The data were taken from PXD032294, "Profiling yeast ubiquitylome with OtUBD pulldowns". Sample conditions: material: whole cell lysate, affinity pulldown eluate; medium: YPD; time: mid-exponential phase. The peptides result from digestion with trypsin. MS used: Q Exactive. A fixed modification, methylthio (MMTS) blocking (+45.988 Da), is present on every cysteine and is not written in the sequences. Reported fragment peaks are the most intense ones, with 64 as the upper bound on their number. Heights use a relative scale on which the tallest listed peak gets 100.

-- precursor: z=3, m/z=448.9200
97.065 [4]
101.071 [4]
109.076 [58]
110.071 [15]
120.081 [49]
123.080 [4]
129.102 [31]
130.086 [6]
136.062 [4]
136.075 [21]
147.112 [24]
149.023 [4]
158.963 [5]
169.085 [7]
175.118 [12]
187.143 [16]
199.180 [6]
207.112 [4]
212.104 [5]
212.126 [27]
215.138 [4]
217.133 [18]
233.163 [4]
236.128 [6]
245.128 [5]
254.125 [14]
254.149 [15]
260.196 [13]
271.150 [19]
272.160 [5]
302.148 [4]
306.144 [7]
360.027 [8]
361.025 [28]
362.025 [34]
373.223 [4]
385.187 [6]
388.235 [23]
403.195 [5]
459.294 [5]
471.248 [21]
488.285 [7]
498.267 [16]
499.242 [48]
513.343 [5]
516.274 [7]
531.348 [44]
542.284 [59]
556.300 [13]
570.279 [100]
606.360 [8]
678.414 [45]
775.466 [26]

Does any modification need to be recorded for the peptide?
No, none.

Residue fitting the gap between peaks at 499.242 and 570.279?
They sit 71.037 apart, and that matches alanine (A) (residue mass 71.037).

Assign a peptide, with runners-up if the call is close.
NRPMAPFGTIIK 99%

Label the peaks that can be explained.
120.081 = immonium F, 129.102 = y1-H2O, 130.086 = y1-NH3, 147.112 = y1, 187.143 = y3++, 215.138 = internal-TI, 217.133 = internal-PF-CO, 245.128 = internal-PF, 254.125 = b2-NH3, 254.149 = internal-GTI-H2O, 260.196 = y2, 271.150 = b2, 272.160 = internal-GTI, 302.148 = internal-PFG, 306.144 = internal-FGT, 388.235 = y7++, 403.195 = internal-PFGT, 471.248 = a4, 499.242 = b4, 531.348 = y5, 542.284 = a5, 570.279 = b5, 678.414 = y6, 775.466 = y7